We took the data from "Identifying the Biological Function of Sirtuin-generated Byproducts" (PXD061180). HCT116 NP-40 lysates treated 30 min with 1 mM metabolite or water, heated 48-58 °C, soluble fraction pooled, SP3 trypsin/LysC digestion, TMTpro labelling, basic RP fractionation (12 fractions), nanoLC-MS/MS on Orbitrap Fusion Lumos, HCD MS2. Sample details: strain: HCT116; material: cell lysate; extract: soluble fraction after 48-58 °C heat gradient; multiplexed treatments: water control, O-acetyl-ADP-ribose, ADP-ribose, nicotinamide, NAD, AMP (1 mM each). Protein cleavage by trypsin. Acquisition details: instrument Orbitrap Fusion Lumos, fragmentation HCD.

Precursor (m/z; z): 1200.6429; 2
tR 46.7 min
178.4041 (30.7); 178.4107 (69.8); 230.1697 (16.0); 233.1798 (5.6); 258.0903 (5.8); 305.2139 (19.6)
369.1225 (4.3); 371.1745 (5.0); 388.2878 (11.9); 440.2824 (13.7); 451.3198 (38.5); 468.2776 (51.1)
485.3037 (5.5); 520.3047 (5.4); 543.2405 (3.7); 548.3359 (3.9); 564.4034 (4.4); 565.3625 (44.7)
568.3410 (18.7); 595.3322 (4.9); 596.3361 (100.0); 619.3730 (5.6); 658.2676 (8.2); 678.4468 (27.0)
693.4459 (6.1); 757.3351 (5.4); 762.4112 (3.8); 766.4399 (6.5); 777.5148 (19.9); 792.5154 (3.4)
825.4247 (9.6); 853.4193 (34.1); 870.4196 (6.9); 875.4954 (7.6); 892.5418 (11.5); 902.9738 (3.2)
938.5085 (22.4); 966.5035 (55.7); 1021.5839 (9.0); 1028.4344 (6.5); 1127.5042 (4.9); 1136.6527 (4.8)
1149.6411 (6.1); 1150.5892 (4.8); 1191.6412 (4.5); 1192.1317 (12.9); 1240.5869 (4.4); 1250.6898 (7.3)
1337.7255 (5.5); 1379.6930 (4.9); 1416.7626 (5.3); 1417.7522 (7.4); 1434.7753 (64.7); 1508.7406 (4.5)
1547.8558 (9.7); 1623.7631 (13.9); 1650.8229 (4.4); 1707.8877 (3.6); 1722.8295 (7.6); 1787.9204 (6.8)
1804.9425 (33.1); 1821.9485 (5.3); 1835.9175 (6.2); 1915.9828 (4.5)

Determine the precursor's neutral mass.
The m/z less the proton mass (1.00728), all multiplied by 2, is 2399.271 Da.

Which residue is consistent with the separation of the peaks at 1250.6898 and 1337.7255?
Spacing 87.0357 -> serine (S), residue mass 87.0320.

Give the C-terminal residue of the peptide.
K (lysine).

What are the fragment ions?
451.3198 [y1]; 565.3625 [y2]; 678.4468 [y3]; 777.5148 [y4]; 892.5418 [y5]; 1021.5839 [y6]; 1149.6411 [y7]; 1250.6898 [y8]; 1337.7255 [y9]; 1434.7753 [y10]; 1547.8558 [y11]; 1707.8877 [y12]; 1804.9425 [y13]; 902.9738 [y13²⁺]; 468.2776 [b1]; 596.3361 [b2]; 853.4193 [b4]; 966.5035 [b5]; 1150.5892 [b7]; 1379.6930 [b9]; 1508.7406 [b10]; 1623.7631 [b11]; 1722.8295 [b12]; 1835.9175 [b13]; 548.3359 [y2-NH3]; 1416.7626 [y10-H2O]; 1417.7522 [y10-NH3]; 1787.9204 [y13-NH3]; 1915.9828 [y14-NH3]; 440.2824 [a1]; 568.3410 [a2]; 825.4247 [a4]; 938.5085 [a5]; 1191.6412 [precursor-H2O²⁺]; 1192.1317 [precursor-NH3²⁺]; 258.0903 [internal PC(cam)]; 371.1745 [internal PC(cam)L]; 543.2405 [internal PSTQE]; 658.2676 [internal PSTQED]; 305.2139 [whole tag]

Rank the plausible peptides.
(tmtpro)-YQPC(cam)LPSTQEDVINK(tmtpro) (confidence 99%)

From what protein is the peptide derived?
Elongation factor G, mitochondrial (GFM1, Q96RP9), residues 720 to 734.